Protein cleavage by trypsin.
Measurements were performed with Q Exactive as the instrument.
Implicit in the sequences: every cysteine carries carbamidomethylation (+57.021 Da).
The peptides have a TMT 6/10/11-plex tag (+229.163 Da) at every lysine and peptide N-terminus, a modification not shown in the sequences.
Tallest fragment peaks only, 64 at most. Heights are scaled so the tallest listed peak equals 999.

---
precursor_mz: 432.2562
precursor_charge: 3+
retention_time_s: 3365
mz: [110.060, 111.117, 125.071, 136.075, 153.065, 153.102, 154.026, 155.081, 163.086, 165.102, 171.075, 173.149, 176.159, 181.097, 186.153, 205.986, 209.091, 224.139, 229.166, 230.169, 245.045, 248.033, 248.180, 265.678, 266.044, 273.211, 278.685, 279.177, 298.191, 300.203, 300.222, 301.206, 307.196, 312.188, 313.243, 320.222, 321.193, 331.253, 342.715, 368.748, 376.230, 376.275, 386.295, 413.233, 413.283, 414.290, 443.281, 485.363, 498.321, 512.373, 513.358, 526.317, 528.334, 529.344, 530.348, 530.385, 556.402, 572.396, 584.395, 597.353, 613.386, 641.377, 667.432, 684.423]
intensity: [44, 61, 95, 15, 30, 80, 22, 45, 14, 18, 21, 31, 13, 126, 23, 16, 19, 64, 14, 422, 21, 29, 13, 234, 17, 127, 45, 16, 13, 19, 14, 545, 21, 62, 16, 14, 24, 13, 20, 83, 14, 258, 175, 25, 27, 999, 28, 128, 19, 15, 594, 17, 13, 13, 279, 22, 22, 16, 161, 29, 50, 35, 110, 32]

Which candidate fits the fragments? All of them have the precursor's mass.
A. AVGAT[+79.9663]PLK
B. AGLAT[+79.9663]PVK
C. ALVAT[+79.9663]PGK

Final answer: C, ALVAT[+79.9663]PGK. Count of matched b and y ions: 3 for A, 3 for B and 7 for C.

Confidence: confident, 99%
Labelled peaks:
m/z 155.08: int PG
m/z 230.17: cleaved tag
m/z 265.68: y3²⁺
m/z 273.21: a1
m/z 301.21: b1
m/z 307.20: y4-H3PO4²⁺
m/z 342.72: y5-H3PO4²⁺
m/z 376.28: y1
m/z 386.30: a2
m/z 414.29: b2
m/z 485.36: a3
m/z 513.36: b3
m/z 530.35: y3
m/z 556.40: a4
m/z 584.40: b4
m/z 613.39: y4-H3PO4
m/z 667.43: b5-H3PO4
m/z 684.42: y5-H3PO4